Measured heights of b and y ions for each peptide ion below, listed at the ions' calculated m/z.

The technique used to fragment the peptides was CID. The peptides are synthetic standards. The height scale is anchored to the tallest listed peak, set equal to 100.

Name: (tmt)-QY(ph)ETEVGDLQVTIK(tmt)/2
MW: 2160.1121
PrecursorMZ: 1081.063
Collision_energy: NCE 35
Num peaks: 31
358.229 7 b1
376.276 59 y1
489.360 23 y2
523.326 5 y7++
590.407 37 y3
601.258 7 b2
665.893 1 y10++
689.476 21 y4
716.416 4 y11++
730.301 20 b3
780.938 3 y12++
817.534 21 y5
831.349 9 b4
902.453 6 y13++
930.619 83 y6
960.391 34 b5
1045.646 41 y7
1059.460 100 b6
1102.667 51 y8
1116.481 15 b7
1201.735 27 y9
1231.508 83 b8
1330.778 10 y10
1344.592 18 b9
1431.826 13 y11
1472.651 15 b10
1560.868 6 y12
1571.719 24 b11
1672.767 3 b12
1785.851 8 b13
1803.898 4 y13

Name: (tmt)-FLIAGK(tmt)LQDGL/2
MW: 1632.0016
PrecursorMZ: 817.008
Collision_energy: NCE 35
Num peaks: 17
377.239 7 b1
490.323 11 b2
545.293 8 y5
572.350 3 y9++
601.407 6 b7++
603.407 10 b3
665.437 11 b8++
674.444 10 b4
722.950 100 b9++
731.465 2 b5
751.461 13 b10++
902.551 1 y6
959.572 9 y7
1030.609 13 y8
1088.723 1 b6
1143.693 7 y9
1256.778 5 y10

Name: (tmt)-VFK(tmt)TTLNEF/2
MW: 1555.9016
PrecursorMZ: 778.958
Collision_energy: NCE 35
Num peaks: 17
329.239 9 b1
467.810 8 b4++
476.307 4 b2
518.334 29 b5++
574.876 26 b6++
614.842 5 y8++
623.304 2 y5
631.897 43 b7++
696.419 100 b8++
724.351 2 y6
833.565 6 b3
934.613 5 b4
1035.660 5 b5
1081.609 6 y7
1148.744 6 b6
1228.677 18 y8
1262.787 2 b7

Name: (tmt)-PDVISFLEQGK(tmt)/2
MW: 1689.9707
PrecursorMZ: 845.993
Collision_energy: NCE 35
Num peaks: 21
376.276 10 y1
433.297 18 y2
442.250 100 b2
475.779 1 y6++
519.295 14 y7++
541.318 38 b3
561.356 27 y3
654.402 34 b4
690.398 23 y4
741.434 16 b5
803.482 25 y5
888.503 17 b6
950.551 23 y6
1001.587 21 b7
1037.583 62 y7
1130.630 26 b8
1150.667 35 y8
1249.735 58 y9
1258.688 12 b9
1315.710 5 b10
1364.762 4 y10

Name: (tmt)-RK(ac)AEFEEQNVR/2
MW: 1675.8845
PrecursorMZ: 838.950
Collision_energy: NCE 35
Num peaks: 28
274.187 5 y2
323.169 3 y5++
386.271 15 b1
388.230 4 y3
452.266 7 b5++
461.225 2 y7++
516.289 74 y4
516.787 28 b6++
556.377 16 b2
561.265 4 y9++
581.309 16 b7++
627.414 23 b3
645.331 94 y5
646.318 50 y10++
702.359 100 b9++
751.894 72 b10++
756.457 63 b4
774.374 28 y6
903.525 13 b5
921.442 64 y7
1032.568 58 b6
1050.485 14 y8
1121.522 13 y9
1161.610 60 b7
1289.669 6 b8
1291.628 35 y10
1403.712 5 b9
1502.780 31 b10

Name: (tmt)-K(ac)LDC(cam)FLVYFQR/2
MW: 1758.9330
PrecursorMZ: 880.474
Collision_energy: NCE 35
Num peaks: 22
303.178 2 y2
400.276 28 b1
450.246 6 y3
468.247 1 b5++
513.360 13 b2
524.789 4 b6++
574.323 2 b7++
613.309 26 y4
628.387 89 b3
712.378 13 y5
788.417 12 b4
825.462 9 y6
935.486 24 b5
972.530 8 y7
1048.570 39 b6
1132.561 100 y8
1147.638 47 b7
1247.588 26 y9
1310.702 17 b8
1360.672 38 y10
1457.770 5 b9
1585.829 7 b10